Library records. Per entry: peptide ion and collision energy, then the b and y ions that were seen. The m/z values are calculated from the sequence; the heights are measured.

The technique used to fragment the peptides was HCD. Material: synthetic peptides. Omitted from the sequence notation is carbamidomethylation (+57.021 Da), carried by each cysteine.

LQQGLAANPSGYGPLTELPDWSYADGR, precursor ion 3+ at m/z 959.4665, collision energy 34
175.119 0.13 <y1>
232.140 0.33 <y2>
242.150 0.15 <b2>
347.167 0.04 <y3>
370.208 0.06 <b3>
418.204 0.04 <y4>
427.230 0.06 <b4>
533.733 0.07 <y9^2>
540.314 0.05 <b5>
581.268 0.05 <y5>
611.351 0.06 <b6>
668.300 0.11 <y6>
682.388 0.05 <b7>
796.431 0.07 <b8>
854.379 0.37 <y7>
969.406 0.10 <y8>
1066.459 1.00 <y9>
1179.543 0.17 <y10>
1200.601 0.06 <b12>
1257.622 0.06 <b13>
1308.585 0.11 <y11>
1409.633 0.08 <y12>
1619.770 0.04 <y14>
1676.792 0.05 <y15>

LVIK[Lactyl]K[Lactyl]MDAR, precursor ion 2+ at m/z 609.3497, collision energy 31
175.119 1.00 <y1>
213.160 0.38 <b2>
246.156 0.32 <y2>
346.673 0.01 <y5^2>
361.183 0.10 <y3>
446.731 0.05 <y6^2>
492.223 0.20 <y4>
503.273 0.20 <y7^2>
692.340 0.30 <y5>
726.476 0.01 <b5>
857.516 0.01 <b6>
892.456 0.33 <y6>
1005.540 0.54 <y7>
1104.608 0.09 <y8>

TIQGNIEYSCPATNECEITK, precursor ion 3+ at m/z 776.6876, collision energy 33
147.113 1.00 <y1>
215.139 0.59 <b2>
248.160 0.84 <y2>
361.245 0.57 <y3>
490.287 0.47 <y4>
919.452 0.34 <b8>

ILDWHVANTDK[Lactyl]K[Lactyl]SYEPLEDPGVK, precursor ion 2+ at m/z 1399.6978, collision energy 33
147.113 0.07 <y1>
246.181 0.05 <y2>
303.203 0.04 <y3>
342.202 0.07 <b3>
400.255 1.00 <y4>
515.282 0.08 <y5>
528.282 0.04 <b4>
644.325 0.04 <y6>
665.341 0.10 <b5>
717.362 0.18 <y12^2>
764.409 0.12 <b6>
835.446 0.05 <b7>
854.462 0.18 <y8>
908.449 0.07 <b14^2>
949.489 0.05 <b8>
1233.600 0.06 <y11>
1365.680 0.05 <b11>

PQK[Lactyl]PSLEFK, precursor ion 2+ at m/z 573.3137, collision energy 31
147.113 0.99 <y1>
226.119 0.92 <b2>
294.181 0.61 <y2>
305.663 0.01 <b5^2>
360.700 0.05 <y6^2>
362.205 0.03 <b6^2>
423.224 0.10 <y3>
426.235 1.00 <b3>
426.727 0.02 <b7^2>
500.261 0.06 <b8^2>
610.320 0.08 <b5>
623.340 0.07 <y5>
720.393 0.84 <y6>
723.404 0.06 <b6>
852.446 0.28 <b7>
920.509 0.38 <y7>
999.515 0.01 <b8>
1048.567 0.07 <y8>

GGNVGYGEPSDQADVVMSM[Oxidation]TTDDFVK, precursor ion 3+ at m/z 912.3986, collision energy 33
115.050 0.14 <b2>
147.113 0.66 <y1>
229.093 0.79 <b3>
246.181 0.21 <y2>
328.162 0.20 <b4>
393.250 0.40 <y3>
508.277 0.36 <y4>
548.246 0.35 <b6>
623.304 0.32 <y5>
724.351 0.32 <y6>
734.310 0.49 <b8>
825.399 0.86 <y7>
972.434 0.34 <y8>
1059.466 0.89 <y9>
1190.507 1.00 <y10>
1289.575 0.54 <y11>
1347.545 0.50 <b14>
1446.613 0.29 <b15>
1503.671 0.16 <y13>

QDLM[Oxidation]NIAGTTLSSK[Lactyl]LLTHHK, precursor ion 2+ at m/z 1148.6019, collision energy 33
244.093 0.35 <b2>
284.172 0.46 <y2>
357.177 0.55 <b3>
421.231 0.22 <y3>
504.212 0.32 <b4>
522.278 0.64 <y4>
635.362 0.48 <y5>
748.446 0.26 <y6>
1035.595 0.49 <y8>
1122.627 0.34 <y9>
1235.711 0.25 <y10>
1336.758 0.38 <y11>
1437.806 0.37 <y12>
1494.828 0.79 <y13>
1565.865 1.00 <y14>